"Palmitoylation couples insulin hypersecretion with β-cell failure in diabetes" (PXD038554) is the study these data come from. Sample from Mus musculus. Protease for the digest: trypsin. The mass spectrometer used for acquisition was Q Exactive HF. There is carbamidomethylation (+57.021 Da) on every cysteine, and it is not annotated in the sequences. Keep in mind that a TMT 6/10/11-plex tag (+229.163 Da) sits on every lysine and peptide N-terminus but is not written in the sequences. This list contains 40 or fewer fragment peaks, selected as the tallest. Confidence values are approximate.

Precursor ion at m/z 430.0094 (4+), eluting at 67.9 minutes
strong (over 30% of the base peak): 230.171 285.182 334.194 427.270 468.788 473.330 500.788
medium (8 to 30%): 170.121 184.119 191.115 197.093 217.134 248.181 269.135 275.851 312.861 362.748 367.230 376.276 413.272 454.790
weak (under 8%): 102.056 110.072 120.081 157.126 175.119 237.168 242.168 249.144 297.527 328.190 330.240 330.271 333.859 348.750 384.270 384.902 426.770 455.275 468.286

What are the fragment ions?
427.270 -> b3++, 473.330 -> y2, 230.171 -> intact tag, 285.182 -> b3+++, 500.788 -> b4++, 334.194 -> b4+++, 362.748 -> b2++, 376.276 -> y1, 184.119 -> b1++, 367.230 -> b1, 102.056 -> immonium E, 110.072 -> immonium H, 242.168 -> b2+++, 120.081 -> immonium F, 237.168 -> y2++

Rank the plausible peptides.
#1 HKEM(ox)PFPK | fairly confident

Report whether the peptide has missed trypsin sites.
The sequence shows 1: after K2.